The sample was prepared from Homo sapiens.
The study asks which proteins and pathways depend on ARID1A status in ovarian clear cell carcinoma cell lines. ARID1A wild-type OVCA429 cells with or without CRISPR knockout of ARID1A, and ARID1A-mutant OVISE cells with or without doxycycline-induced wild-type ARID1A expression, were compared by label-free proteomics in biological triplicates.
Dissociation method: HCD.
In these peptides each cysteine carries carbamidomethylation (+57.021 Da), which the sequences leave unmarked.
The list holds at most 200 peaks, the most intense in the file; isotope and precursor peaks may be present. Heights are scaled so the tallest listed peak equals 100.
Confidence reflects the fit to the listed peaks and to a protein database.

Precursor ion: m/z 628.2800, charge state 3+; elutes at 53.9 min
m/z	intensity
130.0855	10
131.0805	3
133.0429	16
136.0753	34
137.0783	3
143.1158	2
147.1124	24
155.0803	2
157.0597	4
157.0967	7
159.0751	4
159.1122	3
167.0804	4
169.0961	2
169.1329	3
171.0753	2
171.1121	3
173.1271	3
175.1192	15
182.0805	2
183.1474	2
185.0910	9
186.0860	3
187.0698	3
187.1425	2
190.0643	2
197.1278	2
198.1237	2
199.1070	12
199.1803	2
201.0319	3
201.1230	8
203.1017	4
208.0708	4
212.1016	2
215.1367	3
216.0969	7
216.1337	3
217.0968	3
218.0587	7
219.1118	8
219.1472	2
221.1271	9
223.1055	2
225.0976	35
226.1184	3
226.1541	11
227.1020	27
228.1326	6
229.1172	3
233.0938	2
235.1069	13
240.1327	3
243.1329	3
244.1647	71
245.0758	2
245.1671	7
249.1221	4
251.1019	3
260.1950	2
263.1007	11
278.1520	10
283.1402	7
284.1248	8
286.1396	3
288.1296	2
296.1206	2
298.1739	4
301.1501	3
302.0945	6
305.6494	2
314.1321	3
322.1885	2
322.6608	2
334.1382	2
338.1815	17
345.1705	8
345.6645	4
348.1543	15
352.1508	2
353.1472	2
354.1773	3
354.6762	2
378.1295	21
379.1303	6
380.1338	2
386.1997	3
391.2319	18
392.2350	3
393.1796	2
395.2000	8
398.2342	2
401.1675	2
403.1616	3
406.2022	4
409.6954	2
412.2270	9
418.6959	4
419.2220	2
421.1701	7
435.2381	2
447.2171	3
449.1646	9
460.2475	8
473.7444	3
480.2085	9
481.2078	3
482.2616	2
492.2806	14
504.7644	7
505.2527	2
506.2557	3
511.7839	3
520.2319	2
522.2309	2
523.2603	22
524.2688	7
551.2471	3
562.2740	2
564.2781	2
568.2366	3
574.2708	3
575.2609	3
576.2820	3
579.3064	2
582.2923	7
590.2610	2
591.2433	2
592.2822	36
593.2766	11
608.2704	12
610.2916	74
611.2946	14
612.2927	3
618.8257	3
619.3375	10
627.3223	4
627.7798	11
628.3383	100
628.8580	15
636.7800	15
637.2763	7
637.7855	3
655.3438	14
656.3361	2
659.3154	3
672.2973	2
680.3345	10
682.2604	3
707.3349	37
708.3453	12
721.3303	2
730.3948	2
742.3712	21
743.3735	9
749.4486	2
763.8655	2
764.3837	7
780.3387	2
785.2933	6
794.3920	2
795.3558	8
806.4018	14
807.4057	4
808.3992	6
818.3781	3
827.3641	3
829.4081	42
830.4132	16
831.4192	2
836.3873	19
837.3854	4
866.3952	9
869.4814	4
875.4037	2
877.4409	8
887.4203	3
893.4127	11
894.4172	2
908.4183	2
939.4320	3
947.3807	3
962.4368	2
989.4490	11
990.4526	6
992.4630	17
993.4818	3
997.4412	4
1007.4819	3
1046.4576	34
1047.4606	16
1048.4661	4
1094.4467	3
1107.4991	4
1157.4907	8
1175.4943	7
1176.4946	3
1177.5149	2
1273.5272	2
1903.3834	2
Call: SHLGQSPEGCSSYTFPK picked at isotope +1 (0.90)
PTMs: only the fixed ones
Elemental formula: C81H120N22O28S
Monoisotopic mass: 1880.8363 Da
Share of listed intensity explained: 53%
Backbone bonds with an ion: 15 of 16
Species: Homo sapiens
Residues whose order the peaks leave open: S1-H2
Annotation: b(6) 610.29, y(2) 244.16, y(7) 829.41, b(6)-H2O 592.28, b(2) 225.10, Y immonium 136.08, y(9) 1046.46, int PE 227.10, y(1) 147.11, b(5) 523.26, y(6) 742.37, b(8) 836.39, y(3) 391.23, b(3) 338.18, y(9) isotope 1047.46, y(7) isotope 830.41, C(cam) immonium 133.04, y(11)++ 636.78, y(5) 655.34, y(4) 492.28, b(6) isotope 611.29, int PE-CO 199.11, b(9) 893.41, y(2)-H2O 226.15, y(1)-NH3 130.09, int SP 185.09, y(6) isotope 743.37, int TF-CO 221.13, b(4) 395.20, int PEG 284.12, b(7)-H2O++ 345.17, y(10)-H2O 1157.49, y(2) isotope 245.17, y(10) 1175.49, int SP-CO 157.10, b(5) isotope 524.27, y(11)++ isotope 637.28, int GC 218.06, int QS 216.10, b(7)-NH3++ 345.66, int TF 249.12, b(8)++ 418.70, b(8) isotope 837.39, int EG-CO 159.08, y(9) 2nd isotope 1048.47, int SP-H2O 167.08, y(7)-H2O++ 406.20, int LG 171.11, int GQ 186.09, int EG 187.07, y(10) isotope 1176.49, int SY 251.10, Y immonium isotope 137.08, b(6) 2nd isotope 612.29, b(8)-H2O 818.38, b(5)-H2O isotope 506.26, y(3) isotope 392.24, b(7)++ 354.18, int LGQS 386.20, int SPE 314.13, b(9) isotope 894.42, b(8)-H2O++ 409.70, b(9)-H2O 875.40, int GC-CO 190.06, b(5)-H2O 505.25, int SY-CO 223.11, b(7)++ isotope 354.68, int LG-CO 143.12, int SYT-H2O 334.14, int SPE-H2O 296.12, b(6)++ 305.65, y(7) 2nd isotope 831.42, int SYT 352.15